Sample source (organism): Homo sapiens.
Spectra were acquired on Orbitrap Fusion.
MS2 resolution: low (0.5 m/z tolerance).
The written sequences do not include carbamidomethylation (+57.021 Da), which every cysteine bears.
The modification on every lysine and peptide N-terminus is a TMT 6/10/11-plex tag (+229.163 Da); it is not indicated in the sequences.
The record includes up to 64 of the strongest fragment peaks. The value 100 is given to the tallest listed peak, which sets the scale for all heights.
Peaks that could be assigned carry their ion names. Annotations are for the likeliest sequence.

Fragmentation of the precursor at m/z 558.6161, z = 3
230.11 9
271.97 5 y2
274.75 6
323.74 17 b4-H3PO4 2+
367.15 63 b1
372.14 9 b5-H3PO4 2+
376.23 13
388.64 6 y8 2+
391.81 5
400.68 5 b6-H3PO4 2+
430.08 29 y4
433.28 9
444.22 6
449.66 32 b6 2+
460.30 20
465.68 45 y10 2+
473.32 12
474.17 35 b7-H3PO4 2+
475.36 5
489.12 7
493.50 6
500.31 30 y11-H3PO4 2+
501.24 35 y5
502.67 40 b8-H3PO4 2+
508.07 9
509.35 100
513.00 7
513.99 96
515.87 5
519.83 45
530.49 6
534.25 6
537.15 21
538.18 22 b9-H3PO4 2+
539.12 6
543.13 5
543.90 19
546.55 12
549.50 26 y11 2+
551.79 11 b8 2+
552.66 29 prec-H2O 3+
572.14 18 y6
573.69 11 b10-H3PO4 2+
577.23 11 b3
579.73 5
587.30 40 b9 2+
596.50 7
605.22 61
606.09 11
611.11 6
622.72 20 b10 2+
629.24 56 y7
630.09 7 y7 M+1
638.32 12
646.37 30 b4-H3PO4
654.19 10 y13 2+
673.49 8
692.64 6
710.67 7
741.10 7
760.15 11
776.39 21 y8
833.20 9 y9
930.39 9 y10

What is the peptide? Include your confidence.
HPLS(+79.97)PGFGAAGTPR (99%)

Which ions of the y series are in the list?
y2, y4, y5, y6, y7, y8, y9, y10, y11 and y13.

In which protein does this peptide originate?
PML-RARA-regulated adapter molecule 1 (PRAM1, Q96QH2), residues 404 to 417.

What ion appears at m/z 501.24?
The m/z 501.24 peak is y5, meaning the last 5 residues (AGTPR), charge 1+.